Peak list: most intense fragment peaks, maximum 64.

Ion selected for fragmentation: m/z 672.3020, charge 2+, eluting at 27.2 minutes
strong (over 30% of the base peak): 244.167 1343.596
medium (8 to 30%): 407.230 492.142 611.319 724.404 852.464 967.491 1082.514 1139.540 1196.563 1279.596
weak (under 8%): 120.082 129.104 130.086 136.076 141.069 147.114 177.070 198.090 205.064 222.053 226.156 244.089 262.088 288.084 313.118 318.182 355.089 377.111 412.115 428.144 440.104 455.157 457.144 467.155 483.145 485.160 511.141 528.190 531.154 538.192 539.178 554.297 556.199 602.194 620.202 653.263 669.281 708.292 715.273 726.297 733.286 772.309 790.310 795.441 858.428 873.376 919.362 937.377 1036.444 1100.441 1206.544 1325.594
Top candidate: M[+15.9949]GGDDGALGFYPK, probability 0.99
Molecular formula: C59H86N14O20S; Monoisotopic mass: 1342.5864 Da; Error: +2.3 ppm; Explained intensity: 83%; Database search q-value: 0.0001; Order not fixed by the main ion series: none
What each peak is:
* 120.082 = Imm-F
* 129.104 = y1-18
* 130.086 = y1-17
* 136.076 = Imm-Y
* 147.114 = y1
* 177.070 = a2
* 198.090 = b3-64
* 205.064 = b2
* 226.156 = y2-18
* 244.167 = y2
* 262.088 = b3
* 288.084 = int. GDD
* 318.182 = int. LGF
* 377.111 = b4
* 407.230 = y3
* 428.144 = b5-64
* 492.142 = b5
* 531.154 = b6-18
* 554.297 = y4
* 556.199 = b7-64
* 602.194 = b7-18
* 611.319 = y5
* 620.202 = b7
* 669.281 = b8-64
* 715.273 = b8-18
* 724.404 = y6
* 733.286 = b8
* 790.310 = b9
* 795.441 = y7
* 852.464 = y8
* 873.376 = b10-64
* 919.362 = b10-18
* 937.377 = b10
* 967.491 = y9
* 1036.444 = b11-64
* 1082.514 = y10
* 1100.441 = b11
* 1139.540 = y11
* 1196.563 = y12
* 1343.596 = prec

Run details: Sample details: organism: Physcomitrella patens. The digest was prepared with trypsin. The spectra were recorded on TripleTOF 5600.